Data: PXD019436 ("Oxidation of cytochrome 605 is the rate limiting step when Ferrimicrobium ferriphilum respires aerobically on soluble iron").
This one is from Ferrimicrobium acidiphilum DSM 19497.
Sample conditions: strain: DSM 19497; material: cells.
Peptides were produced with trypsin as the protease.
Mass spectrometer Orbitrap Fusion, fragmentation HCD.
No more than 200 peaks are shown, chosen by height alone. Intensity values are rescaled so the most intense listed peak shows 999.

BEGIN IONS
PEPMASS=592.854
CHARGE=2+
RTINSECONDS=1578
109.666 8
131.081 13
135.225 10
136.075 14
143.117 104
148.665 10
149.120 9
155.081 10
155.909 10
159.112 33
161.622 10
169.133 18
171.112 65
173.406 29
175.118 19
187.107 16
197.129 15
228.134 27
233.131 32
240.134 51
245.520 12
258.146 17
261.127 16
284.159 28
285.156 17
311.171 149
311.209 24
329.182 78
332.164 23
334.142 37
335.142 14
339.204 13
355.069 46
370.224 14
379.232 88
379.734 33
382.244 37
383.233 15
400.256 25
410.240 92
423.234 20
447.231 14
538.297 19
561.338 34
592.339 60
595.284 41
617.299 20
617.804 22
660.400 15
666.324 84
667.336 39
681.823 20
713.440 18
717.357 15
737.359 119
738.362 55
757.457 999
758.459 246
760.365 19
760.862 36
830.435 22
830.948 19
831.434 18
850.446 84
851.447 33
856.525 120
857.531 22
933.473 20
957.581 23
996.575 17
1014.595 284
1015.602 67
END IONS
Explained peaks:
175.118	y1
561.338	y5
660.400	y6
757.457	y7
379.232	y7++
856.525	y8
957.581	y9
1014.595	y10
171.112	b2
228.134	b3
329.182	b4
370.224	y7-H2O++
996.575	y10-H2O
311.171	b4-H2O
410.240	b5-H2O
143.117	a2
169.133	internal-VP-CO
197.129	internal-VP
240.134	internal-VGT-H2O
258.146	internal-VGT
379.734	y7++ iso1
758.459	y7 iso1
857.531	y8 iso1
1015.602	y10 iso1
Proposed sequence: AVGTVPVTTIAR
Chance of being right: 99%
Alternative assignments: nothing close
Explained intensity: 67% | Backbone bonds with an ion: 7 of 11 | Protein match: FtsX-like permease family protein (FEAC_14960, A0A0D8FUV1) | Protein's organism: Ferrimicrobium acidiphilum | Neutral mass: 1183.693 Da
Probable second peptide in the scan: SVM[Oxidation]IAAGDTFR [z=2] - b2 187.107, b3 334.142, y3 423.234, y5 595.284, y6 666.324, y7 737.359, y8 850.446